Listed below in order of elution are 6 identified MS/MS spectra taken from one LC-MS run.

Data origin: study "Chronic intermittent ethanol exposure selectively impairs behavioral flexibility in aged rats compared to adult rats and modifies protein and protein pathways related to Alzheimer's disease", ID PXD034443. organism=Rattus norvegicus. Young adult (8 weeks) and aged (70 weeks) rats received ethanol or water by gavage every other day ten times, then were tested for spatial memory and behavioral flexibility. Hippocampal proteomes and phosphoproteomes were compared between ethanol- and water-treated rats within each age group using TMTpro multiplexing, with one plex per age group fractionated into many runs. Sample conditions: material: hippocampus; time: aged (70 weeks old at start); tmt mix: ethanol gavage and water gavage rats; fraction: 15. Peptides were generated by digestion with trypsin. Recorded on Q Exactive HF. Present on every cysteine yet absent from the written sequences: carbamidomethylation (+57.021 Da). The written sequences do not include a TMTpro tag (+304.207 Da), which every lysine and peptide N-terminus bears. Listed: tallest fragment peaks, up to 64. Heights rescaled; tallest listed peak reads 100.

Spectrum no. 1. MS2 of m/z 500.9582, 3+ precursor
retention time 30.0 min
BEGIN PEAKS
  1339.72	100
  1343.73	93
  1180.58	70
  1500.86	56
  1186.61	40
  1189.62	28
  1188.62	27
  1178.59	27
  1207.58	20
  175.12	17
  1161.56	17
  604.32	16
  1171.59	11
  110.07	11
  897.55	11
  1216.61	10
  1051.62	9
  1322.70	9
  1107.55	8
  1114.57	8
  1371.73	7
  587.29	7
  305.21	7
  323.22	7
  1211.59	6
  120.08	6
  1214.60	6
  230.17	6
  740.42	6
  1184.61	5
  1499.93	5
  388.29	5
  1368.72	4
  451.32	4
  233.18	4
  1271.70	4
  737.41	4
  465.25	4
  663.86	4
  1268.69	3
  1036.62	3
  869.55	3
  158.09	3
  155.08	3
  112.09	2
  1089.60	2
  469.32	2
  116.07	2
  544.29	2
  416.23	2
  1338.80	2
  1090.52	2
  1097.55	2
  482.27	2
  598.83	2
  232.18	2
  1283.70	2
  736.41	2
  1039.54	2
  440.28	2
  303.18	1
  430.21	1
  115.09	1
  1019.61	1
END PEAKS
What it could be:
- CKPGFQR	fairly confident, 90%
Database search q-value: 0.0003; Order taken from the database: P3-G4
Peaks accounted for:
BEGIN PEAKS
  1339.72	100 unknown
  1343.73	93 unknown
  1180.58	70 unknown
  1500.86	56 p
  1186.61	40 unknown
  1189.62	28 unknown
  1188.62	27 unknown
  1178.59	27 unknown
  1207.58	20 unknown
  175.12	17 y1
  1161.56	17 unknown
  604.32	16 y5
  1171.59	11 unknown
  110.07	11 unknown
  897.55	11 b2
  1216.61	10 unknown
  1051.62	9 b4
  1322.70	9 unknown
  1107.55	8 unknown
  1114.57	8 unknown
  1371.73	7 unknown
  587.29	7 y5-17
  305.21	7 tag ion
  323.22	7 unknown
  1211.59	6 unknown
  120.08	6 imm F
  1214.60	6 unknown
  230.17	6 unknown
  740.42	6 unknown
  1184.61	5 unknown
  1499.93	5 unknown
  388.29	5 unknown
  1368.72	4 unknown
  451.32	4 unknown
  233.18	4 unknown
  1271.70	4 unknown
  737.41	4 unknown
  465.25	4 b1
  663.86	4 unknown
  1268.69	3 unknown
  1036.62	3 y6
  869.55	3 a2
  158.09	3 y1-17
  155.08	3 unknown
  112.09	2 imm R-17
  1089.60	2 unknown
  469.32	2 unknown
  116.07	2 unknown
  544.29	2 unknown
  416.23	2 unknown
  1338.80	2 unknown
  1090.52	2 unknown
  1097.55	2 unknown
  482.27	2 unknown
  598.83	2 unknown
  232.18	2 unknown
  1283.70	2 unknown
  736.41	2 unknown
  1039.54	2 unknown
  440.28	2 unknown
  303.18	1 y2
  430.21	1 unknown
  115.09	1 unknown
  1019.61	1 unknown
END PEAKS

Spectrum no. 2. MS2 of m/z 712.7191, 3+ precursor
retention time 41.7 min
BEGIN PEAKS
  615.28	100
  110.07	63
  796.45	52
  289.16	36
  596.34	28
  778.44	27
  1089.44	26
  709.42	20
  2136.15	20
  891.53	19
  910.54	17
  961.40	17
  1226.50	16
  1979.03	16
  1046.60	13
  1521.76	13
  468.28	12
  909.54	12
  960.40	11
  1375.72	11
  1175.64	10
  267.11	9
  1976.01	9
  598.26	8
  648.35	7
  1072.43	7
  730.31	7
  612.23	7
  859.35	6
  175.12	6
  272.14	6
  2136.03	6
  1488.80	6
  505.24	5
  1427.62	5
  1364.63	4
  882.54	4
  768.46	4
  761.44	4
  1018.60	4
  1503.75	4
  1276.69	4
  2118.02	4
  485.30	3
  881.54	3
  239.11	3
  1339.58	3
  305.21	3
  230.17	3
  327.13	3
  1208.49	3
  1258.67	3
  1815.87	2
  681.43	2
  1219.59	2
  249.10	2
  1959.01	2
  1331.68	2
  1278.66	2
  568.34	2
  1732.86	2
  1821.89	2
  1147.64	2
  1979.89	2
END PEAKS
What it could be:
- VEDLPPKEDSENR	fairly confident, 90%
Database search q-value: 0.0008; Protein match: Dedicator of cytokinesis 5 (Dock5, A0A8I5ZK89); Order taken from the database: E2-D3, P6-D9, S10-E11
Peaks accounted for:
BEGIN PEAKS
  615.28	100 unknown
  110.07	63 unknown
  796.45	52 unknown
  289.16	36 y2
  596.34	28 unknown
  778.44	27 unknown
  1089.44	26 unknown
  709.42	20 unknown
  2136.15	20 p
  891.53	19 unknown
  910.54	17 unknown
  961.40	17 unknown
  1226.50	16 unknown
  1979.03	16 unknown
  1046.60	13 unknown
  1521.76	13 unknown
  468.28	12 unknown
  909.54	12 unknown
  960.40	11 unknown
  1375.72	11 y9
  1175.64	10 unknown
  267.11	9 unknown
  1976.01	9 unknown
  598.26	8 unknown
  648.35	7 b3
  1072.43	7 unknown
  730.31	7 unknown
  612.23	7 unknown
  859.35	6 unknown
  175.12	6 y1
  272.14	6 y2-17
  2136.03	6 unknown
  1488.80	6 y10
  505.24	5 y4
  1427.62	5 unknown
  1364.63	4 unknown
  882.54	4 unknown
  768.46	4 unknown
  761.44	4 b4
  1018.60	4 unknown
  1503.75	4 unknown
  1276.69	4 unknown
  2118.02	4 unknown
  485.30	3 unknown
  881.54	3 unknown
  239.11	3 unknown
  1339.58	3 unknown
  305.21	3 tag ion
  230.17	3 unknown
  327.13	3 unknown
  1208.49	3 unknown
  1258.67	3 unknown
  1815.87	2 unknown
  681.43	2 unknown
  1219.59	2 unknown
  249.10	2 unknown
  1959.01	2 unknown
  1331.68	2 unknown
  1278.66	2 y8
  568.34	2 unknown
  1732.86	2 y12
  1821.89	2 unknown
  1147.64	2 unknown
  1979.89	2 unknown
END PEAKS
Likely interfering peptide: YQLSIHETEDPNDNR/3 at m/z 712.35, with 596.34 b2, 615.28 y5, 709.42 b3, 730.31 y6, 796.45 b4, 859.35 y7, 909.54 b5, 960.40 y8, 1046.60 b6, 1089.44 y9, 1175.64 b7, 1226.50 y10, 1276.69 b8, 1339.58 y11

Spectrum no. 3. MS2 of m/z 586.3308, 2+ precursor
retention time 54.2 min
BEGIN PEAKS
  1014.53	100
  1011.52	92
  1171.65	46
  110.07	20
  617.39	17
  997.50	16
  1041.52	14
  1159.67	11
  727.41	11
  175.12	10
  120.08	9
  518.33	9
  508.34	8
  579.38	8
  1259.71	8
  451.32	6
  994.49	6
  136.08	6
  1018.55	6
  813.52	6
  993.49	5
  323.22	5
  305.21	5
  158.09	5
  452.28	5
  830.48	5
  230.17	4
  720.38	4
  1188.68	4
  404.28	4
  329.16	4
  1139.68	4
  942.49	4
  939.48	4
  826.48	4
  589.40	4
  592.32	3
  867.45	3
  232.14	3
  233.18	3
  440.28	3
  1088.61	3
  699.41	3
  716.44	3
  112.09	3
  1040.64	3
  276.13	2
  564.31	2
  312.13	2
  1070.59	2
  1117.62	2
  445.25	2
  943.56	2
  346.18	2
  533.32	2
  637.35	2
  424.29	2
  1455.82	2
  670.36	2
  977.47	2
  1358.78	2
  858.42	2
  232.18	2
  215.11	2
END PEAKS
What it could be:
- FQFVNGR	fairly confident, 90%
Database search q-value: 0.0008; Order taken from the database: none
Peaks accounted for:
BEGIN PEAKS
  1014.53	100 unknown
  1011.52	92 unknown
  1171.65	46 p
  110.07	20 unknown
  617.39	17 unknown
  997.50	16 unknown
  1041.52	14 unknown
  1159.67	11 unknown
  727.41	11 b3
  175.12	10 y1
  120.08	9 imm F
  518.33	9 unknown
  508.34	8 unknown
  579.38	8 unknown
  1259.71	8 unknown
  451.32	6 unknown
  994.49	6 unknown
  136.08	6 unknown
  1018.55	6 unknown
  813.52	6 unknown
  993.49	5 unknown
  323.22	5 unknown
  305.21	5 tag ion
  158.09	5 y1-17
  452.28	5 b1
  830.48	5 unknown
  230.17	4 unknown
  720.38	4 y6
  1188.68	4 unknown
  404.28	4 unknown
  329.16	4 y3-17
  1139.68	4 unknown
  942.49	4 unknown
  939.48	4 unknown
  826.48	4 b4
  589.40	4 unknown
  592.32	3 y5
  867.45	3 unknown
  232.14	3 y2
  233.18	3 unknown
  440.28	3 unknown
  1088.61	3 unknown
  699.41	3 a3
  716.44	3 unknown
  112.09	3 imm R-17
  1040.64	3 unknown
  276.13	2 unknown
  564.31	2 unknown
  312.13	2 unknown
  1070.59	2 unknown
  1117.62	2 unknown
  445.25	2 y4
  943.56	2 unknown
  346.18	2 y3
  533.32	2 unknown
  637.35	2 unknown
  424.29	2 a1
  1455.82	2 unknown
  670.36	2 unknown
  977.47	2 unknown
  1358.78	2 unknown
  858.42	2 unknown
  232.18	2 unknown
  215.11	2 y2-17
END PEAKS
Likely interfering peptide: VNVPVIGGHAGK/3 at m/z 586.03, with 451.32 y1, 508.34 y2, 518.33 b2, 579.38 y3, 617.39 b3, 716.44 y4, 813.52 b5, 830.48 y6, 943.56 y7, 1040.64 b8, 1139.68 y9

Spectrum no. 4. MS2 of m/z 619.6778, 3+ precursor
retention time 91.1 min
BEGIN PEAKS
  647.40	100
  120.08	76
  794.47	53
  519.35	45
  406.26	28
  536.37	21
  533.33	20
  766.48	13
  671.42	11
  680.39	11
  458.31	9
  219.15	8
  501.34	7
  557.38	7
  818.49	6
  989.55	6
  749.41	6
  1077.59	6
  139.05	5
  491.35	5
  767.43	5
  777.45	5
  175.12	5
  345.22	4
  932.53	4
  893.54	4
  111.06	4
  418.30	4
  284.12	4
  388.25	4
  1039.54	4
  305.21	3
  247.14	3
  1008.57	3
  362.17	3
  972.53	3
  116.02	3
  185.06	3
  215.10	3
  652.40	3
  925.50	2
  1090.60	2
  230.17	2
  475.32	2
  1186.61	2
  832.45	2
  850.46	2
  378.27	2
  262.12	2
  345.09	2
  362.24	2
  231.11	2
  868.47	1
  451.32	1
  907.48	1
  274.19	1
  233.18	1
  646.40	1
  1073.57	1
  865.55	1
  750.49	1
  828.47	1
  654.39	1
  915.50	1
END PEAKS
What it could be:
- LDFSTGNFNVLAVR	confident, 99%
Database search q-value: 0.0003; Order taken from the database: none
Peaks accounted for:
BEGIN PEAKS
  647.40	100 unknown
  120.08	76 imm F
  794.47	53 unknown
  519.35	45 unknown
  406.26	28 unknown
  536.37	21 unknown
  533.33	20 b2
  766.48	13 unknown
  671.42	11 y6
  680.39	11 b3
  458.31	9 y4
  219.15	8 unknown
  501.34	7 unknown
  557.38	7 y5
  818.49	6 y7
  989.55	6 y9
  749.41	6 b4-18
  1077.59	6 unknown
  139.05	5 unknown
  491.35	5 unknown
  767.43	5 b4
  777.45	5 unknown
  175.12	5 y1
  345.22	4 y3
  932.53	4 y8
  893.54	4 unknown
  111.06	4 unknown
  418.30	4 b1
  284.12	4 unknown
  388.25	4 unknown
  1039.54	4 b7
  305.21	3 tag ion
  247.14	3 unknown
  1008.57	3 unknown
  362.17	3 unknown
  972.53	3 y9-17
  116.02	3 unknown
  185.06	3 unknown
  215.10	3 unknown
  652.40	3 a3
  925.50	2 b6
  1090.60	2 y10
  230.17	2 unknown
  475.32	2 unknown
  1186.61	2 b8
  832.45	2 unknown
  850.46	2 b5-18
  378.27	2 unknown
  262.12	2 unknown
  345.09	2 unknown
  362.24	2 unknown
  231.11	2 unknown
  868.47	1 b5
  451.32	1 unknown
  907.48	1 b6-18
  274.19	1 y2
  233.18	1 unknown
  646.40	1 unknown
  1073.57	1 y10-17
  865.55	1 unknown
  750.49	1 unknown
  828.47	1 unknown
  654.39	1 y6-17
  915.50	1 y8-17
END PEAKS

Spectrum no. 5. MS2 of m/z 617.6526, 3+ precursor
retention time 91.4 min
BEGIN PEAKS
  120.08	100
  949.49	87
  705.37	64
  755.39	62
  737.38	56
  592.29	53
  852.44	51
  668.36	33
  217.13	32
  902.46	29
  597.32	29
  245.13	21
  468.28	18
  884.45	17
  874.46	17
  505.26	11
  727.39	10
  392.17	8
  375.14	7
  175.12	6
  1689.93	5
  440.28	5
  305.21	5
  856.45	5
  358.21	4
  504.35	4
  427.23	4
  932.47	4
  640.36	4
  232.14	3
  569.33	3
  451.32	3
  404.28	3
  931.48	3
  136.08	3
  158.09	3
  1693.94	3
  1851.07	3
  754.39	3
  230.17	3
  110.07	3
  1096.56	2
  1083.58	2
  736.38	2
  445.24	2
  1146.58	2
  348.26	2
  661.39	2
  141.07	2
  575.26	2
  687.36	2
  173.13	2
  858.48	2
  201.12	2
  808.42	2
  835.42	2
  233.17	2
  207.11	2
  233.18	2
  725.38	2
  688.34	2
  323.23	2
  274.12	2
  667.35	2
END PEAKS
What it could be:
- YEASFPFLSLCGR	confident, 99%
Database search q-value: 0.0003; Protein match: UPF0598 protein C8orf82 homolog (Q642A4); Order taken from the database: none
Peaks accounted for:
BEGIN PEAKS
  120.08	100 imm F
  949.49	87 y8
  705.37	64 y6
  755.39	62 b4
  737.38	56 b4-18
  592.29	53 y5
  852.44	51 y7
  668.36	33 b3
  217.13	32 int. FP-28
  902.46	29 b5
  597.32	29 b2
  245.13	21 int. FP
  468.28	18 b1
  884.45	17 b5-18
  874.46	17 a5
  505.26	11 y4
  727.39	10 a4
  392.17	8 y3
  375.14	7 y3-17
  175.12	6 y1
  1689.93	5 unknown
  440.28	5 a1
  305.21	5 tag ion
  856.45	5 unknown
  358.21	4 int. PFL
  504.35	4 unknown
  427.23	4 unknown
  932.47	4 y8-17
  640.36	4 a3
  232.14	3 y2
  569.33	3 a2
  451.32	3 unknown
  404.28	3 unknown
  931.48	3 y8-18
  136.08	3 imm Y
  158.09	3 y1-17
  1693.94	3 unknown
  1851.07	3 unknown
  754.39	3 unknown
  230.17	3 unknown
  110.07	3 unknown
  1096.56	2 y9
  1083.58	2 unknown
  736.38	2 unknown
  445.24	2 int. PFLS
  1146.58	2 b7
  348.26	2 unknown
  661.39	2 unknown
  141.07	2 unknown
  575.26	2 y5-17
  687.36	2 y6-18
  173.13	2 int. LS-28
  858.48	2 unknown
  201.12	2 int. LS
  808.42	2 unknown
  835.42	2 y7-17
  233.17	2 unknown
  207.11	2 unknown
  233.18	2 unknown
  725.38	2 unknown
  688.34	2 y6-17
  323.23	2 unknown
  274.12	2 int. LC
  667.35	2 unknown
END PEAKS

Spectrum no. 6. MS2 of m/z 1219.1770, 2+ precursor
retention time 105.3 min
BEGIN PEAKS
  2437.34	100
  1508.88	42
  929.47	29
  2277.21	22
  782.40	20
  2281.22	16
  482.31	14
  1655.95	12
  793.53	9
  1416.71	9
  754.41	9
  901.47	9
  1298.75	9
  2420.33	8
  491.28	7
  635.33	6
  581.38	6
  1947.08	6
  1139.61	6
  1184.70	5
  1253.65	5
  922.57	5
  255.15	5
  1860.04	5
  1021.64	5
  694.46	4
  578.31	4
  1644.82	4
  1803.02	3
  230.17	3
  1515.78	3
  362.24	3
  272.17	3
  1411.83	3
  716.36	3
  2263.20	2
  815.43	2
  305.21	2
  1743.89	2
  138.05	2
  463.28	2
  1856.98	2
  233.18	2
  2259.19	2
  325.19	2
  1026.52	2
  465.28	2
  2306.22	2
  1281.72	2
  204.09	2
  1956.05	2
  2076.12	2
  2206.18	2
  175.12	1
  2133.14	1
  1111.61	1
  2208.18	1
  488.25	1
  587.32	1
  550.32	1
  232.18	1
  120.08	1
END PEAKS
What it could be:
- GESGFFPINYVEVIVPLPR	confident, 99%
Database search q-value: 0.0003; Protein match: Endophilin-A3 (Sh3gl3, O35180); Order taken from the database: P16-L17
Peaks accounted for:
BEGIN PEAKS
  2437.34	100 p
  1508.88	42 y13
  929.47	29 b6
  2277.21	22 unknown
  782.40	20 b5
  2281.22	16 unknown
  482.31	14 y4
  1655.95	12 y14
  793.53	9 y7
  1416.71	9 b10
  754.41	9 a5
  901.47	9 a6
  1298.75	9 y11
  2420.33	8 unknown
  491.28	7 b2
  635.33	6 b4
  581.38	6 y5
  1947.08	6 y17
  1139.61	6 b8
  1184.70	5 y10
  1253.65	5 b9
  922.57	5 y8
  255.15	5 y2-17
  1860.04	5 y16
  1021.64	5 y9
  694.46	4 y6
  578.31	4 b3
  1644.82	4 b12
  1803.02	3 y15
  230.17	3 unknown
  1515.78	3 b11
  362.24	3 b1
  272.17	3 y2
  1411.83	3 y12
  716.36	3 int. PINYVE
  2263.20	2 unknown
  815.43	2 unknown
  305.21	2 tag ion
  1743.89	2 b13
  138.05	2 unknown
  463.28	2 a2
  1856.98	2 b14
  233.18	2 unknown
  2259.19	2 unknown
  325.19	2 int. PIN
  1026.52	2 b7
  465.28	2 y4-17
  2306.22	2 unknown
  1281.72	2 y11-17
  204.09	2 unknown
  1956.05	2 b15
  2076.12	2 y18
  2206.18	2 unknown
  175.12	1 y1
  2133.14	1 unknown
  1111.61	1 a8
  2208.18	1 unknown
  488.25	1 int. PINY
  587.32	1 int. PINYV
  550.32	1 a3
  232.18	1 unknown
  120.08	1 imm F
END PEAKS